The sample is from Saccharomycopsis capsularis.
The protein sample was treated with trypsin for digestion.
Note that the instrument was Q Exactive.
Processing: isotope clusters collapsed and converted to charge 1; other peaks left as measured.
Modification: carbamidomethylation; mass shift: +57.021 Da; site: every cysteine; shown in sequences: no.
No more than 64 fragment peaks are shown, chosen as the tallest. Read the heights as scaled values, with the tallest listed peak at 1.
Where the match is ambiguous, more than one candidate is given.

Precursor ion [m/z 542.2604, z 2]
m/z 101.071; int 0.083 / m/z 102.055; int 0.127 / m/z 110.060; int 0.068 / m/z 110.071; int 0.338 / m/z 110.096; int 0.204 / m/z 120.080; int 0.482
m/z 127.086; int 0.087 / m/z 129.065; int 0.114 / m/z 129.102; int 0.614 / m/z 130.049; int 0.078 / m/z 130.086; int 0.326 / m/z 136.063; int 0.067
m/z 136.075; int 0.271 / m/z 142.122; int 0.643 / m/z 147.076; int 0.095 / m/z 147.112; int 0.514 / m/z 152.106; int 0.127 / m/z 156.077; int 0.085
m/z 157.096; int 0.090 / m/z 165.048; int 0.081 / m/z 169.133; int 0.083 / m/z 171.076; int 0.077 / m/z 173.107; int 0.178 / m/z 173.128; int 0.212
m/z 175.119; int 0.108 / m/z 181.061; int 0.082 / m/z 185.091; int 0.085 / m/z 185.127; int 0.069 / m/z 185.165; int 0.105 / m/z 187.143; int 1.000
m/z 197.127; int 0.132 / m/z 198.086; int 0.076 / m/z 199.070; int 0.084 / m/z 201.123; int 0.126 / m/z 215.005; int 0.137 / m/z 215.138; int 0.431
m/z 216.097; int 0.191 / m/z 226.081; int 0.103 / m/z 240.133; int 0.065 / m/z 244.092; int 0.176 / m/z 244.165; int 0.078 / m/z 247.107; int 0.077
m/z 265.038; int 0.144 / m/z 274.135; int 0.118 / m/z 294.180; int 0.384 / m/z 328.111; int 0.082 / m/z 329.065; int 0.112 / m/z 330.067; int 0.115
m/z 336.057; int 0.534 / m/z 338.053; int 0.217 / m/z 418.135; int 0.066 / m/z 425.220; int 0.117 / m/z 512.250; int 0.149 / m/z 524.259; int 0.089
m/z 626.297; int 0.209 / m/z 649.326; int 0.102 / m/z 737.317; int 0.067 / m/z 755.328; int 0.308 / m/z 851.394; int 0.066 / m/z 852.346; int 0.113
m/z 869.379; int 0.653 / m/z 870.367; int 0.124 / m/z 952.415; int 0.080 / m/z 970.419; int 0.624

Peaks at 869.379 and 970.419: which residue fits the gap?
The step is 101.040; threonine (T) has residue mass 101.048 and matches it.

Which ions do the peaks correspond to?
y1 +K at 147.112 | y2 +F at 294.180 | y3 +M at 425.220 | y4 +S at 512.250 | y5 +N at 626.297 | y7 +NE at 869.379 | y8 +T at 970.419 | b2 +IT at 215.138 | y1-H2O at 129.102 | y1-NH3 at 130.086 | y7-NH3 at 852.346 | y8-H2O at 952.415 | b2-H2O at 197.127 | a2 at 187.143 | int(TN-H2O) at 198.086 | int(TN) at 216.097 | int(NE-H2O) at 226.081 | int(NE) at 244.092 | imm E at 102.055 | imm F at 120.080

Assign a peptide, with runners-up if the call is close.
ITNENSMFK
Estimated probability: 0.99